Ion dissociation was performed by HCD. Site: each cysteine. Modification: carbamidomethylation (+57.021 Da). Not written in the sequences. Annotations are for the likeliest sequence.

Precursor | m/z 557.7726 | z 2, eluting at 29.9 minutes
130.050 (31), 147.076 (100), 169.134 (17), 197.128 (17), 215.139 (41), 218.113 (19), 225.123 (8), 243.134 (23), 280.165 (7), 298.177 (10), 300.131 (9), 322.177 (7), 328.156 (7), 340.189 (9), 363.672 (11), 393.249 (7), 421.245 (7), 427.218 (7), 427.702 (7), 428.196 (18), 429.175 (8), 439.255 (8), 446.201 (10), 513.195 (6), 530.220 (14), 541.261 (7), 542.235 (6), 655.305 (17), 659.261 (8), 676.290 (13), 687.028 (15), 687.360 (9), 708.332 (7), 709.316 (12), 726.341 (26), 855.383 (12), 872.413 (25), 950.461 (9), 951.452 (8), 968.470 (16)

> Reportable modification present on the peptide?
None.

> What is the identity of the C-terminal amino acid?
It is glutamine (Q).

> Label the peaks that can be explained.
147.076 y1+; 218.113 y2+; 446.201 y4+; 676.290 y6+; 872.413 y8+; 243.134 b2+; 340.189 b3+; 439.255 b4+; 968.470 b9+; 130.050 y1-NH3+; 429.175 y4-NH3+; 659.261 y6-NH3+; 855.383 y8-NH3+; 225.123 b2-H2O+; 322.177 b3-H2O+; 421.245 b4-H2O+; 950.461 b9-H2O+; 215.139 a2+; 169.134 PV-CO internal; 197.128 PV internal; 280.165 PVT-H2O internal; 298.177 PVT internal; 300.131 NNA internal; 427.218 PVTE internal; 541.261 PVTEN internal; 655.305 PVTENN internal

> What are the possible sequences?
ELPVTENNAQ, probability 0.99

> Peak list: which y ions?
y1, y2, y4, y6 and y8.

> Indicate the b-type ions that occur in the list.
b2, b3, b4 and b9.

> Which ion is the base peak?
The peak at m/z 147.076 belongs to y1+, i.e. the last residue (Q), charge 1+.

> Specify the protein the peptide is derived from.
Uncharacterized protein C19orf44 (C19orf44, Q9H6X5), residues 157 to 166.